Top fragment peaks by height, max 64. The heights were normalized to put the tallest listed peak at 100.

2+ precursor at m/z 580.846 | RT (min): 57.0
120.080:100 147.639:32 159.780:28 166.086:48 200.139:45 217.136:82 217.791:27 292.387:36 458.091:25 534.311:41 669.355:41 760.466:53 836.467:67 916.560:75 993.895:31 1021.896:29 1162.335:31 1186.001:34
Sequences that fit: {"MIGVLLPYVR": "90%"}
Modified residues: none; Elemental formula: C55H93N13O12S; Calculated mass: 1159.6787 Da; Intensity explained: 30%; Backbone bonds with an ion: 3 of 9; Species: Caenorhabditis elegans; Residues whose order the peaks leave open: M1-I2, G3-V4, P7-R10
Marked peaks: 217.136 -> a(2); 534.311 -> y(4); 760.466 -> y(6); 916.560 -> y(8)

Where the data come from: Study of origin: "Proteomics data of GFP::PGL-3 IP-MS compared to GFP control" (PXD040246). The origin of the sample is Caenorhabditis elegans. Sample conditions: material: embryos; treatment: heat stress (26 °C); extract: GFP-Trap immunoprecipitation. The protease here was trypsin. MS2 spectra: HCD, acquired on Orbitrap Exploris 480.